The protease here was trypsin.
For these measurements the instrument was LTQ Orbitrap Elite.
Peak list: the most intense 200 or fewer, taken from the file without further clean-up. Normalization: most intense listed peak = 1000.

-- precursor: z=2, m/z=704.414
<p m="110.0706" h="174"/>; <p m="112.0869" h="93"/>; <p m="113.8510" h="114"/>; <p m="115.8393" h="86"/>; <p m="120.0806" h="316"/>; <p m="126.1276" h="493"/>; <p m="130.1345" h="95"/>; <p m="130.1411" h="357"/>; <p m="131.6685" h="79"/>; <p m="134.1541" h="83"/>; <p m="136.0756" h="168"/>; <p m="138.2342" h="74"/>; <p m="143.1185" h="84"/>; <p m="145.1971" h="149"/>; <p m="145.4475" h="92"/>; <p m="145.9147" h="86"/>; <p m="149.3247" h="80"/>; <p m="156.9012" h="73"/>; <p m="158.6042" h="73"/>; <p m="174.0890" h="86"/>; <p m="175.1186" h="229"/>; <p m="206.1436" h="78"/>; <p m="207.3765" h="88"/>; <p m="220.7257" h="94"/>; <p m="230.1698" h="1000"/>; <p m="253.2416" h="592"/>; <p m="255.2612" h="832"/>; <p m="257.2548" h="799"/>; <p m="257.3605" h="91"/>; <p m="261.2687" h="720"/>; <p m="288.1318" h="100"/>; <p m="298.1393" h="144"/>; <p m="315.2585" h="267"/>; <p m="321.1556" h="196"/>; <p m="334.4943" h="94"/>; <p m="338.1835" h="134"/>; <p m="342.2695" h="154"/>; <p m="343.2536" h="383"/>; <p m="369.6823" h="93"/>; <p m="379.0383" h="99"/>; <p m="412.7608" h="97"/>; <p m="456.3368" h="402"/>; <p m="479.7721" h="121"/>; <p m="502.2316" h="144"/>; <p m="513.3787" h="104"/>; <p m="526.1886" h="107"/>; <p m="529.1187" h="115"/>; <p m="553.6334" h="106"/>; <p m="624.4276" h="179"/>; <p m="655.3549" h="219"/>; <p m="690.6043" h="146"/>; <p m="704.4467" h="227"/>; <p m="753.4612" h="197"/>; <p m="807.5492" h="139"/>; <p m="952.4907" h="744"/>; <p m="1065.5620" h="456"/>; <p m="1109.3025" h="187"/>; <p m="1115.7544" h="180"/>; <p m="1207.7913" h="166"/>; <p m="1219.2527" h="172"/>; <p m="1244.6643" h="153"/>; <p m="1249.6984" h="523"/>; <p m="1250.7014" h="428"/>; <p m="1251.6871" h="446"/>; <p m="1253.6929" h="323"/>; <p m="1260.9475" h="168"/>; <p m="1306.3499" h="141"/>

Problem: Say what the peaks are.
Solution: 175.12 [y1 +R] | 338.18 [y2 +Y] | 655.35 [y5 +FGI] | 952.49 [y8 +PAE] | 1065.56 [y9 +L] | 343.25 [b1 +(+229.16)-I] | 456.34 [b2 +L] | 624.43 [b4 +PA] | 321.16 [y2-NH3] | 315.26 [a1] | 298.14 [int. PAE] | 502.23 [int. PAEFG] | 112.09 [R-NH3 immonium] | 120.08 [F immonium] | 136.08 [Y immonium] | 230.17 [intact tag] | 126.13 [reporter] | 130.13 [reporter] | 130.14 [reporter]

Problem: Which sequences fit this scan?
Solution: (+229.16)-ILPAEFGIYR (prob. 0.99)

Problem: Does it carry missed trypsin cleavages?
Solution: Count: 0.

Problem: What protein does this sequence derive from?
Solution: SMB domain-containing protein (MGAL_10B082314, A0A8B6DYC8), residues 166 to 175.

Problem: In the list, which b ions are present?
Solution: b1, b2 and b4.

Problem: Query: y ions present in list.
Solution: y1, y2, y5, y8 and y9.